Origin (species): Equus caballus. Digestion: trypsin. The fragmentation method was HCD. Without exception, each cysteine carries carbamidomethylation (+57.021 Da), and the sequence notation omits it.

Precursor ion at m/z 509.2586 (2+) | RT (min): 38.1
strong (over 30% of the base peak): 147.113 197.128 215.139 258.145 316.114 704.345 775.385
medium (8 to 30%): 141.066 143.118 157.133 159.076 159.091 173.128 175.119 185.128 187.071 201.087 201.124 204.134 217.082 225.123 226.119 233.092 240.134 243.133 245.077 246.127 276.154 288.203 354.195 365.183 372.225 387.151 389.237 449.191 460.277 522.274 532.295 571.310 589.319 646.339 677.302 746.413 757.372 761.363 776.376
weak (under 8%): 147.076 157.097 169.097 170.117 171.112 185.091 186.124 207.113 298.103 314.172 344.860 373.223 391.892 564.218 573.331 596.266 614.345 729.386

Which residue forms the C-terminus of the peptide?
Lysine [K].

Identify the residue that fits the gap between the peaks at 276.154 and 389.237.
The separation is 113.083, consistent with leucine or isoleucine (L/I) at residue mass 113.084.

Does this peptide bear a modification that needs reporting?
None to report.

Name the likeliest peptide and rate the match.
{"ELADEALEK": "99%"}

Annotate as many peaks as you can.
147.113 is y1, 276.154 is y2, 389.237 is y3, 460.277 is y4, 589.319 is y5, 704.345 is y6, 775.385 is y7, 243.133 is b2, 314.172 is b3, 258.145 is y2-H2O, 571.310 is y5-H2O, 757.372 is y7-H2O, 225.123 is b2-H2O, 215.139 is a2, 157.133 is internal-LA-CO, 159.076 is internal-AD-CO, 185.128 is internal-LA, 187.071 is internal-AD, 201.087 is internal-EA, 217.082 is internal-DE-CO, 245.077 is internal-DE, 298.103 is internal-ADE-H2O, 316.114 is internal-ADE, 387.151 is internal-ADEA

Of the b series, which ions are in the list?
b2 and b3.

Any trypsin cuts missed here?
No, none.

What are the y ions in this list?
y1, y2, y3, y4, y5, y6 and y7.

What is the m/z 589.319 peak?
The ion y5 gives the peak at m/z 589.319; it corresponds to the last 5 residues (EALEK), charge 1+.